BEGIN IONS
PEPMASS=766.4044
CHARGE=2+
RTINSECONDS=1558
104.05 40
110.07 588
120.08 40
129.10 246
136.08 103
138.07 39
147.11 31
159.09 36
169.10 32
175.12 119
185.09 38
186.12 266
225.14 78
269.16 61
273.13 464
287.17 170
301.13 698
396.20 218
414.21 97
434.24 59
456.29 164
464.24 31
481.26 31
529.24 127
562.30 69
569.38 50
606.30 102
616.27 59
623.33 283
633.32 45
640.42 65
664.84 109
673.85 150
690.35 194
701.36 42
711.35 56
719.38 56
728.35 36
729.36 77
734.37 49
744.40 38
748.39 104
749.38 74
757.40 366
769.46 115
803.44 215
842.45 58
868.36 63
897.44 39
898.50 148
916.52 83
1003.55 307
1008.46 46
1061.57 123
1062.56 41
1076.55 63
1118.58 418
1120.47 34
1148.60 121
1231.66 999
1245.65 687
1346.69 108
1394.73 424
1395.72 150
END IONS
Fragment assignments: y1 = 175.12 | y4 = 434.24 | y6 = 690.35 | y7 = 803.44 | y8 = 916.52 | y9 = 1003.55 | y10 = 1118.58 | y11 = 1231.66 | y12 = 1394.73 | b2 = 301.13 | b3 = 414.21 | b4 = 529.24 | b5 = 616.27 | b6 = 729.36 | b7 = 842.45 | b3-H2O = 396.20 | b6-H2O = 711.35 | a2 = 273.13 | a6 = 701.36 | precursor-H2O²⁺ = 757.40 | imm. H = 110.07 | imm. Y = 136.08
Sequence: HYLDSLIQQGTTR [probable]
Mods: none
Theoretical neutral mass: 1530.7791 Da
Precursor mass error: +9.9 ppm
Explained intensity: 57%
Bonds covered: 9 of 12
Protein: Type-4 uracil-DNA glycosylase (Amuc_1116, B2UR57)
Location: 11-23
Taxon: Akkermansia muciniphila
Measured neutral mass: 1530.794 Da

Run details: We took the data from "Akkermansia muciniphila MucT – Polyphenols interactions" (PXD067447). Source organism: Akkermansia muciniphila ATCC BAA-835. Conditions of this sample: strain: MucT (ATCC BAA-835); material: cells; medium: basal medium; treatment: vehicle control; time: 12 h. The digest was prepared with trypsin. Instrument: Orbitrap Exploris 480; fragmentation: HCD.